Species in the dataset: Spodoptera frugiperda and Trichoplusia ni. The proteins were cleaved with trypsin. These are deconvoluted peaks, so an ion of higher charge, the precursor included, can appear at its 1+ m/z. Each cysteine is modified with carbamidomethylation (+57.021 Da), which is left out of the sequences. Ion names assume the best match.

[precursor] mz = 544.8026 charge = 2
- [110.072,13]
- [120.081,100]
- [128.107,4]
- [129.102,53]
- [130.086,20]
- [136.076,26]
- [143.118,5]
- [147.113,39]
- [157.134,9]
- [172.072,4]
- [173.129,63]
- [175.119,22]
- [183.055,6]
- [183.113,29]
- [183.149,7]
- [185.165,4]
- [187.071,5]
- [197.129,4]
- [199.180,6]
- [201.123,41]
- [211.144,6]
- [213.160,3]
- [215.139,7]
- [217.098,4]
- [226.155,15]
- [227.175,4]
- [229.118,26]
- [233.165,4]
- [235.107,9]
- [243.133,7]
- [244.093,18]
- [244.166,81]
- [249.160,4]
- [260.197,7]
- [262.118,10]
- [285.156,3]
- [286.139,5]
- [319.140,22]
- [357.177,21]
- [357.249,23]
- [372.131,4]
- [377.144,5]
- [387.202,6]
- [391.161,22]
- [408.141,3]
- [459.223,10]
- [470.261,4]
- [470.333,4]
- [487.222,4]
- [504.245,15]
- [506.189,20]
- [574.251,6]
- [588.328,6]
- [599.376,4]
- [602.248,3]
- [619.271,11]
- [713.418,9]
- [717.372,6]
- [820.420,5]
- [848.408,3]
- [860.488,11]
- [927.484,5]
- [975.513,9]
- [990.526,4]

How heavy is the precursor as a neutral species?
First m/z − 1.00728, then × 2: 1087.591 Da.

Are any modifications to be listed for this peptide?
No, none.

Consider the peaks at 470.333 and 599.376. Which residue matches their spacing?
Between the peaks lies a gap of 129.043, matching glutamate (E), for which the residue mass is 129.043.

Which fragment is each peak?
120.081 is imm. F, 244.166 is y2+, 129.102 is y1-H2O+, 201.123 is a2+, 147.113 is y1+, 229.118 is b2+, 357.249 is y3+, 391.161 is int(FNE), 357.177 is int(NEI), 506.189 is int(DFNE), 130.086 is y1-NH3+, 244.093 is int(NE), 226.155 is y2-H2O+, 504.245 is int(FNEI), 860.488 is y7+, 619.271 is b5+, 262.118 is int(FN), 713.418 is y6+, 975.513 is y8+, 215.139 is int(EI-CO), 183.149 is int(LP-CO), 243.133 is int(EI), 199.180 is int(IL-CO), 211.144 is int(LP), 377.144 is int(DFN), 599.376 is y5+, 470.333 is y4+, 227.175 is int(IL), 470.261 is int(NEIL), 602.248 is b5-NH3+

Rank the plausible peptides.
LDFNEILPK, probability 99%

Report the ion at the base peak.
m/z 120.081, ion imm. F, the immonium ion of phenylalanine.

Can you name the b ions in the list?
b2 and b5.

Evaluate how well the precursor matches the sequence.
Calculation gives m/z 544.8030, hence an error of -0.7 ppm.